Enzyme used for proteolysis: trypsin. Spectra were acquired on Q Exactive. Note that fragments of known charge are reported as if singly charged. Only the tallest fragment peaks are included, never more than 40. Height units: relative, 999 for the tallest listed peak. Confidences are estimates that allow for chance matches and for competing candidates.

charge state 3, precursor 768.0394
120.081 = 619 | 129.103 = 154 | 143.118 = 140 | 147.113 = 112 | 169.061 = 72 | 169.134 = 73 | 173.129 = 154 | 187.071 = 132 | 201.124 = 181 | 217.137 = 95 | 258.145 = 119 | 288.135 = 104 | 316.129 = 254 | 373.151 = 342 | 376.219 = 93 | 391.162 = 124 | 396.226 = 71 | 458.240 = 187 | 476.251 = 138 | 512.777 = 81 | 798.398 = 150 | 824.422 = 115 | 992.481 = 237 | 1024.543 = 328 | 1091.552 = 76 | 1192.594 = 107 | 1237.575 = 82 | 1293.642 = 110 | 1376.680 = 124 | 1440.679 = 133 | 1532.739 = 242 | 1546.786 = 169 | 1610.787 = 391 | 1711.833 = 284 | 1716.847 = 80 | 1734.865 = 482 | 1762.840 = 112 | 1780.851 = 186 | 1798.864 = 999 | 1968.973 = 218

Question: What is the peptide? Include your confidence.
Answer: EGFGISTGLM[+15.9949]TTVH[+57.0215]SYTATQK [90%]

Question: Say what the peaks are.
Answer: 120.08 = imm. F, 129.10 = y1-H2O, 147.11 = y1, 169.06 = b2-H2O, 173.13 = internal IS-CO, 187.07 = b2, 201.12 = internal IS, 258.15 = y2-NH3, 316.13 = b3-H2O, 373.15 = b4-H2O, 376.22 = y3, 391.16 = b4, 798.40 = y7, 992.48 = y8, 1091.55 = y9, 1192.59 = y10, 1293.64 = y11, 1376.68 = y12-CH4SO, 1440.68 = y12, 1546.79 = y14-CH4SO, 1610.79 = y14, 1711.83 = y15, 1734.87 = y16-CH4SO, 1780.85 = y16-H2O, 1798.86 = y16, 1968.97 = y18

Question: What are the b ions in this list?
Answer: b2 and b4.

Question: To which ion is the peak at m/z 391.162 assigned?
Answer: The identity of the m/z 391.162 peak is b4: the first 4 residues (EGFG), charge 1+.

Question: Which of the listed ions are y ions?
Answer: y1, y3, y7, y8, y9, y10, y11, y12, y14, y15, y16 and y18.